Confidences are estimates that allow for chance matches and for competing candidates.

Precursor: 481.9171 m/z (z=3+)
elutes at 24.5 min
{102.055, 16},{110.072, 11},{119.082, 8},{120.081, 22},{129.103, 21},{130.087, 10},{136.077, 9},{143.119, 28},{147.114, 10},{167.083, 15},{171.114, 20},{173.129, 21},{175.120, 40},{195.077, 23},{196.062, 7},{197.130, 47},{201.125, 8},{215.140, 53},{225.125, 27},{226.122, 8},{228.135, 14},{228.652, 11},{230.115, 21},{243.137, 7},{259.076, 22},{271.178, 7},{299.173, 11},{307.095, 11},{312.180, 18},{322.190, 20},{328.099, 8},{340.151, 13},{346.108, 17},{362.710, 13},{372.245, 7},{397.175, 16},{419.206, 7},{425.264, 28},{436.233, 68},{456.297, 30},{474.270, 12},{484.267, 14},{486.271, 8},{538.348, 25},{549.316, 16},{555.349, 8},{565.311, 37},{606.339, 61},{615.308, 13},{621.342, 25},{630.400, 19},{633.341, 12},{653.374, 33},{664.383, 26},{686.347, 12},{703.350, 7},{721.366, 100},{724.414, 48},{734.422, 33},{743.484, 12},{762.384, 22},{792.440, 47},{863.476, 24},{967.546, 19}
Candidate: EM(+15.99)SLGSVADIIHR 99%
Elemental formula: C60H102N18O21S | Theoretical neutral mass: 1442.7188 Da | Share of listed intensity explained: 22% | Bonds covered: 7 of 12 | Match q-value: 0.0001 | Neutral mass: 1442.729 Da | Residues the ladder does not order: E1-L4, G5-V7
Assigned peaks: [(102.055, "a1+"), (110.072, "immonium H"), (175.120, "y1+"), (259.076, "b2-H2O+"), (312.180, "y2+"), (346.108, "b3-H2O+"), (362.710, "y6++"), (425.264, "y3+"), (484.267, "y9++"), (538.348, "y4+"), (653.374, "y5+"), (724.414, "y6+"), (967.546, "y9+")]
Likely interfering peptide: VAGAVGFSVR [z=2] - b2+ 171.114, b3+ 228.135, b4+ 299.173, y5+ 565.311, y6+ 664.383, y8+ 792.440, y9+ 863.476

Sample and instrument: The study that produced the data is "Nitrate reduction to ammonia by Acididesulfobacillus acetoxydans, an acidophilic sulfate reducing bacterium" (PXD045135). The biological material was derived from Acididesulfobacillus acetoxydans. Sample conditions: strain: DSM 29876; material: cells; medium: anoxic basal medium with glycerol and yeast extract; time: mid-exponential phase; treatment: nitrate as electron acceptor (20 mM nitrate). Proteolysis was carried out with trypsin. Acquired on Orbitrap Exploris 480 with HCD.